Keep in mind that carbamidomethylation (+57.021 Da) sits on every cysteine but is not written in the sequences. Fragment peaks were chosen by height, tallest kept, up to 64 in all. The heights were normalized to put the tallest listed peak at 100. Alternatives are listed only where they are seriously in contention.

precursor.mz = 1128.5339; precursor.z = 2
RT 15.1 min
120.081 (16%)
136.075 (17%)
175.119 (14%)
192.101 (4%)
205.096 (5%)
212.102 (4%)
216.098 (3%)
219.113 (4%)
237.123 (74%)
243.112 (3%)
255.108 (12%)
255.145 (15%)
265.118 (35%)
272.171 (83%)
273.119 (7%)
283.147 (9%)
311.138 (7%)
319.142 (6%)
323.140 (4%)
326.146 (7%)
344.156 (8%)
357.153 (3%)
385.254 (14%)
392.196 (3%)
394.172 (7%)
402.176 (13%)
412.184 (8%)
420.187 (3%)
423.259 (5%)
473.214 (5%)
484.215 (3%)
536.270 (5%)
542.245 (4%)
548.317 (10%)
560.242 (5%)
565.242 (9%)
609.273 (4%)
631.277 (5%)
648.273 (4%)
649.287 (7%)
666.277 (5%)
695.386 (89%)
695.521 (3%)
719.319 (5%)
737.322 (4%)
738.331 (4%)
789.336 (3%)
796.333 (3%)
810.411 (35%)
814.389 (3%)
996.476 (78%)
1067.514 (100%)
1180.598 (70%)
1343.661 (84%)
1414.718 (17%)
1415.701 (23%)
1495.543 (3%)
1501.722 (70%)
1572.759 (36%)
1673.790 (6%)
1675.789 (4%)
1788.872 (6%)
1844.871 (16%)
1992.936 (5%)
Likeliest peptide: TYFGGGTASAYLAGEDFYIPR
Assignment confidence: 0.99
Runners-up: none in contention
Modifications: none; Elemental formula: C105H146N24O32; Calculated mass: 2255.0535 Da; Error: -0.1 ppm; Explained intensity: 81%; Backbone bonds with an ion: 14 of 20; Precursor neutral mass: 2255.053 Da
Peak assignments: 120.081 = imm F | 136.075 = imm Y | 175.119 = y1 | 205.096 = internal FG | 216.098 = internal GGT | 237.123 = a2 | 255.145 = y2-17 | 265.118 = b2 | 272.171 = y2 | 273.119 = internal GGGT | 311.138 = internal YF | 319.142 = internal FGGG | 385.254 = y3 | 394.172 = b3-18 | 412.184 = b3 | 548.317 = y4 | 565.242 = b6-18 | 695.386 = y5 | 737.322 = b8-18 | 810.411 = y6 | 996.476 = y8 | 1067.514 = y9 | 1180.598 = y10 | 1343.661 = y11 | 1501.722 = y13 | 1572.759 = y14 | 1844.871 = y18

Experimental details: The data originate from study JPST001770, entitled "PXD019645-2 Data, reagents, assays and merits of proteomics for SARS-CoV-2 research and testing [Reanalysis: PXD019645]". Proteins were cut into peptides with trypsin. Instrument for these spectra: Orbitrap Fusion Lumos.